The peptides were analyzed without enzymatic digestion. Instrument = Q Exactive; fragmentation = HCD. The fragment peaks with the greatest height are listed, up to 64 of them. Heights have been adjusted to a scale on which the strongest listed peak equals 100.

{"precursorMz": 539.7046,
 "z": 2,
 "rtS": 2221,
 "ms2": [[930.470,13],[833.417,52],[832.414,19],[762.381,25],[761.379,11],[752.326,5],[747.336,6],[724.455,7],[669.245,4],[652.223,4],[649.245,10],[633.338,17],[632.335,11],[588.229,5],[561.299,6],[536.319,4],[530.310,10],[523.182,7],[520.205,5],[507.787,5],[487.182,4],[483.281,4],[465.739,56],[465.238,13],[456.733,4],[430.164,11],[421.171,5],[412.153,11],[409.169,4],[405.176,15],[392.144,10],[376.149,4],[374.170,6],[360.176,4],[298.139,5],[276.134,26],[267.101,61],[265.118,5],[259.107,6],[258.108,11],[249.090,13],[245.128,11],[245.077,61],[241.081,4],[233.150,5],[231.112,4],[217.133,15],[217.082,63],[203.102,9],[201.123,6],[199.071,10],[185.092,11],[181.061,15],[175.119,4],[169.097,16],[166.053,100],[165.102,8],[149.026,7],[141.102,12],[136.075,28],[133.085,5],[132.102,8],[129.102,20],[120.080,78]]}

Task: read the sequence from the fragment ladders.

Precursor (2+) at m/z 539.7046: neutral mass 1077.395 Da.

In the y series, reading runs from the C-terminus and begins at water plus a proton (19.018):
y1 166.053: +147.035 = M(+15.99)
y2 267.101: +101.048 = T
y3 430.164: +163.063 = Y
From the last y ion to the intact peptide (MH+): 648.24 = residues left unassigned

b ladder (N-terminus first), start = proton (1.007):
b2 245.077: +244.070 = possibly D + E, or M(+15.99) + P (order not shown)
b3 392.144: +147.067 = F
b4 520.205: +128.061 = Q
b5 649.245: +129.040 = E
MH+ - H2O - last b ion: 411.15 = residues left unassigned

Result: [244.070]FQEYTM[+15.9949], incomplete where a mass is shown.

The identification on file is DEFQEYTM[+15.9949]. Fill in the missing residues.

244.070 = DE (calculated 244.070)
Whole peptide: calculated 1077.396 Da, measured 1077.395.

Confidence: near certain
Annotation: {"y(1) +M[+15.9949]": 166.053, "y(2) +T": 267.101, "y(3) +Y": 430.164, "b(2) +DE": 245.077, "b(3) +F": 392.144, "b(4) +Q": 520.205, "b(5) +E": 649.245, "y(2)-64": 203.102, "y(2)-18": 249.090, "y(3)-18": 412.153, "a(2)": 217.082, "int QE": 258.108, "int YT": 265.118, "int FQ": 276.134, "int EFQ": 405.176, "int QEY": 421.171, "immonium F": 120.080, "immonium Y": 136.075}
Probable second peptide in the scan: FPAEAGRDTL [z=2] - y(1) 132.102, y(2) 233.150, b(2) 245.128, y(5) 561.299, y(6) 632.335, y(7) 761.379, y(8) 832.414